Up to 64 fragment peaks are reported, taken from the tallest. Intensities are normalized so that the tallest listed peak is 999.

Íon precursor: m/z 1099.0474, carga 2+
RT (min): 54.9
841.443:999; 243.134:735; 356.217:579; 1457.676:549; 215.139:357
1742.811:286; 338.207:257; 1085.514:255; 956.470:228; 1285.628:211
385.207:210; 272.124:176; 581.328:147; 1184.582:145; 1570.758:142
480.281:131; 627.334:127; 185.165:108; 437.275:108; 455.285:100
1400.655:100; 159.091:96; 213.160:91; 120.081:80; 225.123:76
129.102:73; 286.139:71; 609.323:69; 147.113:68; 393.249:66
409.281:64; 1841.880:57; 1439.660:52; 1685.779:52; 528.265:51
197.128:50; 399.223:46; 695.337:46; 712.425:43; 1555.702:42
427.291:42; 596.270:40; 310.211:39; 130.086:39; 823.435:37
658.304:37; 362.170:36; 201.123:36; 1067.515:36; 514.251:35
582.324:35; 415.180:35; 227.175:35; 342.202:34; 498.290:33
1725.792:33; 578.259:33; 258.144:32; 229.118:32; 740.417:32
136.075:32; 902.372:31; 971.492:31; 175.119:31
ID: Q(deam)ILVGDIGDTVEDPYTSFVK (confident)
Cleavages seen: 16 of 19; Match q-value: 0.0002; Taxon: Homo sapiens; Stretches of unproven order: Q1-I2, P14-Y15, F18-V19
Peak labels:
841.443:999 y_7; 243.134:735 b_2; 356.217:579 b_3; 1457.676:549 y_13; 215.139:357 a_2
1742.811:286 y_16; 338.207:257 b_3-H2O; 1085.514:255 y_9; 956.470:228 y_8; 1285.628:211 y_11
385.207:210 int LVGD; 272.124:176 int VGD; 581.328:147 y_5; 1184.582:145 y_10; 1570.758:142 y_14
480.281:131 y_4; 627.334:127 b_6; 185.165:108 int LV-CO; 437.275:108 b_4-H2O; 455.285:100 b_4
1400.655:100 y_12; 159.091:96 ?; 213.160:91 int LV; 120.081:80 imm F; 225.123:76 b_2-H2O
129.102:73 y_1-H2O; 286.139:71 int GDI; 609.323:69 b_6-H2O; 147.113:68 y_1; 393.249:66 y_3
409.281:64 ?; 1841.880:57 y_17; 1439.660:52 y_13-H2O; 1685.779:52 y_15; 528.265:51 ?
197.128:50 ?; 399.223:46 ?; 695.337:46 int PYTSFV; 712.425:43 a_7; 1555.702:42 ?
427.291:42 a_4; 596.270:40 int PYTSF; 310.211:39 ?; 130.086:39 y_1-NH3; 823.435:37 y_7-H2O
658.304:37 ?; 362.170:36 int PYT; 201.123:36 int TV; 1067.515:36 ?; 514.251:35 ?
582.324:35 ?; 415.180:35 ?; 227.175:35 int IL; 342.202:34 ?; 498.290:33 ?
1725.792:33 y_16-NH3; 578.259:33 ?; 258.144:32 ?; 229.118:32 int DI; 740.417:32 b_7
136.075:32 imm Y; 902.372:31 ?; 971.492:31 ?; 175.119:31 ?

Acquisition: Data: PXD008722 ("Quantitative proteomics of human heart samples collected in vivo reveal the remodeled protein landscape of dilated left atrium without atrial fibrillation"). Species: Homo sapiens. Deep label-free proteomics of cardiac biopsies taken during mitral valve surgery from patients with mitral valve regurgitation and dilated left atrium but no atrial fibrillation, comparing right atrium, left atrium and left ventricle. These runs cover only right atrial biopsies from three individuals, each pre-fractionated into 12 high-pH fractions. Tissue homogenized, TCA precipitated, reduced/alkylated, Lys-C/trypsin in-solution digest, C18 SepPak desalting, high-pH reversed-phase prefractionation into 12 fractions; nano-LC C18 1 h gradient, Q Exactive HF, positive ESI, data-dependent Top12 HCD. Experimental condition: material: right atrium biopsy; clinical group: mitral valve regurgitation; fraction: 9. Proteolytic enzyme: trypsin. Peptides were fragmented with HCD.